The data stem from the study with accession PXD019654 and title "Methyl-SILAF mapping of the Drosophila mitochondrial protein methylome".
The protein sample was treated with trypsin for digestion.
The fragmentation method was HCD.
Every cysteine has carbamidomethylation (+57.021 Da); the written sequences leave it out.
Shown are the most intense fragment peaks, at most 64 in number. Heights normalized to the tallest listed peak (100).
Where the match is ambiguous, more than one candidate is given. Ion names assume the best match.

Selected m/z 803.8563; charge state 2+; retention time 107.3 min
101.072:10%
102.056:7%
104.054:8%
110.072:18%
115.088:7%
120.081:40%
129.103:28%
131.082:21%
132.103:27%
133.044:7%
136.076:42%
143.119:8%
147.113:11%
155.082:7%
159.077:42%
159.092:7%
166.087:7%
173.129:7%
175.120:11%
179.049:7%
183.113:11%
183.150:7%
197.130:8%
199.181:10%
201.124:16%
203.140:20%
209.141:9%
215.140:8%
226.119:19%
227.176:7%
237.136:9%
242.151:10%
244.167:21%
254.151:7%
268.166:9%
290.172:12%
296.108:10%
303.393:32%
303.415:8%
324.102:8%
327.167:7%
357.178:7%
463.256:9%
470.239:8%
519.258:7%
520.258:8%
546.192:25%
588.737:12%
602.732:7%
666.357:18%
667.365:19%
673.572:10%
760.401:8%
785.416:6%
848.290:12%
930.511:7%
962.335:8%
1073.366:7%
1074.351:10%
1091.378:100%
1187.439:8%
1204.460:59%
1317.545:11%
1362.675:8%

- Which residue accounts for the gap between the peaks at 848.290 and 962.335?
  The match is asparagine (N): gap 114.045, residue mass 114.043.

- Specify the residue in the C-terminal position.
  L/I, leucine or isoleucine.

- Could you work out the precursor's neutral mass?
  It comes to 1605.698 Da, via (m/z − 1.00728) × 2.

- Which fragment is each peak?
  132.103 y1 +L; 203.140 y2 +A; 290.172 y3 +S; 324.102 b2 +CY; 848.290 b6; 962.335 b7 +N; 1091.378 b8 +E; 546.192 b8(2+); 1204.460 b9 +I; 602.732 b9(2+); 1317.545 b10 +I; 1073.366 b8-H2O; 1074.351 b8-NH3; 1187.439 b9-NH3; 133.044 a1; 296.108 a2; 131.082 internal-SA-CO; 159.077 internal-SA; 173.129 internal-IS-CO; 183.113 internal-IS-H2O; 199.181 internal-II-CO; 201.124 internal-IS; 227.176 internal-II; 357.178 internal-NEI; 102.056 immonium E; 110.072 immonium H; 136.076 immonium Y

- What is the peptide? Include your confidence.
  CYEEHENEIISAL
Confidence: firm, 99%
Runners-up: none in contention

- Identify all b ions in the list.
  b2, b6, b7, b8, b9 and b10.

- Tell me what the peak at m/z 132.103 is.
  m/z 132.103: y1, the last residue (L), charge 1+.